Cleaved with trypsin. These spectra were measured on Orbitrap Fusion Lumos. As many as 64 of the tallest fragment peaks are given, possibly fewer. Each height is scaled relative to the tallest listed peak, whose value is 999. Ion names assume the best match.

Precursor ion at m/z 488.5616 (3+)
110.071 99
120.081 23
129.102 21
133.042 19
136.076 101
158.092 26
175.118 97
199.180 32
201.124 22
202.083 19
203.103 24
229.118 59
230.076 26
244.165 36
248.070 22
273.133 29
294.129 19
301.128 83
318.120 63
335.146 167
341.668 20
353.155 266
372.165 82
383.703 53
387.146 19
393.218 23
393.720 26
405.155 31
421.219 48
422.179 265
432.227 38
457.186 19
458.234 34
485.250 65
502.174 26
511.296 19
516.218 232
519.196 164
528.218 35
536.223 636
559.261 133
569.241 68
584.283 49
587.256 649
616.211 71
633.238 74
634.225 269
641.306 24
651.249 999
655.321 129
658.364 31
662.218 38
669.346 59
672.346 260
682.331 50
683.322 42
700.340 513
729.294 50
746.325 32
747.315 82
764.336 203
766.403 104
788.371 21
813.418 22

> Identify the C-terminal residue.
The residue is arginine (R).

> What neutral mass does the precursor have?
With 1.00728 as the proton mass, (m/z − 1.00728) × 3 = 1462.663 Da.

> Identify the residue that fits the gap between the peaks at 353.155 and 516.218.
Gap of 163.063 observed, consistent with residue mass 163.063 for tyrosine (Y).

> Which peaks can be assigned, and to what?
175.118 y1+, 335.146 y2+, 422.179 y3+, 536.223 y4+, 651.249 y5+, 764.336 y6+, 353.155 b3+, 516.218 b4+, 587.256 b5+, 294.129 b5++, 700.340 b6+, 813.418 b7+, 158.092 y1-NH3+, 318.120 y2-NH3+, 405.155 y3-NH3+, 519.196 y4-NH3+, 633.238 y5-H2O+, 634.225 y5-NH3+, 746.325 y6-H2O+, 569.241 b5-H2O+, 682.331 b6-H2O+, 341.668 b6-H2O++, 559.261 a5+, 672.346 a6+, 201.124 internal LD-CO, 202.083 internal NS, 229.118 internal LD, 230.076 internal DN, 248.070 internal SC(cam), 273.133 internal HY-CO, 301.128 internal HY, 372.165 internal HYA, 485.250 internal HYAL, 110.071 imm. H, 133.042 imm. C(cam), 136.076 imm. Y

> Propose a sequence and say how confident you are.
SQHYALLDNSC(cam)R, probability 99%

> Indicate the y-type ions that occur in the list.
y1, y2, y3, y4, y5 and y6.

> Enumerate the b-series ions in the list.
b3, b4, b5, b6 and b7.

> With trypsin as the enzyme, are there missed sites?
No, none.